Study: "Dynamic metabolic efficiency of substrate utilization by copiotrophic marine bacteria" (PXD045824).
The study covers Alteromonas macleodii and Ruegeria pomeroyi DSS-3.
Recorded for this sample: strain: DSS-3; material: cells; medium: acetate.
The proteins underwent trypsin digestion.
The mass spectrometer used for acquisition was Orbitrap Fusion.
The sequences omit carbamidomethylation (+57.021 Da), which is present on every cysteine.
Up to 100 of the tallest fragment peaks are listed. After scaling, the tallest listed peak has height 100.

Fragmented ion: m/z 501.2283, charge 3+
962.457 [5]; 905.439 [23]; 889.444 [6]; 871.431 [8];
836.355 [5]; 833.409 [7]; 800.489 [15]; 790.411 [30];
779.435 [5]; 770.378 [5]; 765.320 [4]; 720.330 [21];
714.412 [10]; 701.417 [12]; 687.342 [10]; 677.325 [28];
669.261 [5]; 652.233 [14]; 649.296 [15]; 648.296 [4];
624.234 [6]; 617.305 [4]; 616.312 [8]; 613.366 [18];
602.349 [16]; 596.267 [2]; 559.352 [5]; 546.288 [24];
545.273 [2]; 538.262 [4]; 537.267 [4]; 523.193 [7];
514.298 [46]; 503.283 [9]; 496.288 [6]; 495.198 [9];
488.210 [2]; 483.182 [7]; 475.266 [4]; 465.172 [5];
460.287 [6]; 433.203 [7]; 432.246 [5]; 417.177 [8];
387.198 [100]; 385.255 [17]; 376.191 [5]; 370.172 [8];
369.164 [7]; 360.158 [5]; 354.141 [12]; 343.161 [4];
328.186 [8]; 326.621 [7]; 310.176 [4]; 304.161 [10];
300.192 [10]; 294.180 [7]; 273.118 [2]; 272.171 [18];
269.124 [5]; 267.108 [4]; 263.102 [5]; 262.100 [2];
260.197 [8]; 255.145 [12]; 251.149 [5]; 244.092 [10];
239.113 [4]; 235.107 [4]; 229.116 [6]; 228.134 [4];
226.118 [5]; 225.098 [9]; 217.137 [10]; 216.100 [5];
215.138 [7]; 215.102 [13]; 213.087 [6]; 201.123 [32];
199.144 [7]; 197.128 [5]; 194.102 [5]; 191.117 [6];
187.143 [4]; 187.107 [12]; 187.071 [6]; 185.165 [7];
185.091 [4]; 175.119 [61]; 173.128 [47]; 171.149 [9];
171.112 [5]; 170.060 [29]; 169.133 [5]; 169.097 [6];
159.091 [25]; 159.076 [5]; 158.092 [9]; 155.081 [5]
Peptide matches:
1) WESHEIAFDPDR | 0.99
Elemental formula: C67H92N18O22 | Monoisotopic mass: 1500.6634 Da | Explained intensity: 26% | Bonds covered: 6 of 11 | Source protein: Oligopeptide ABC transporter, periplasmic oligopeptide-binding protein (SPO0706, Q5LVJ5) | Protein positions: 456-467 | Residues whose order the peaks leave open: W1-H4, F8-D9, P10-D11
Matched peaks:
387.198 → y3
175.119 → y1
159.091 → immonium W
720.330 → y6
649.296 → y5
354.141 → internal-ESH
158.092 → y1-NH3
370.172 → y3-NH3
833.409 → y7
483.182 → internal-ESHE
669.261 → b5
962.457 → y8
194.102 → y3++
273.118 → y2-NH3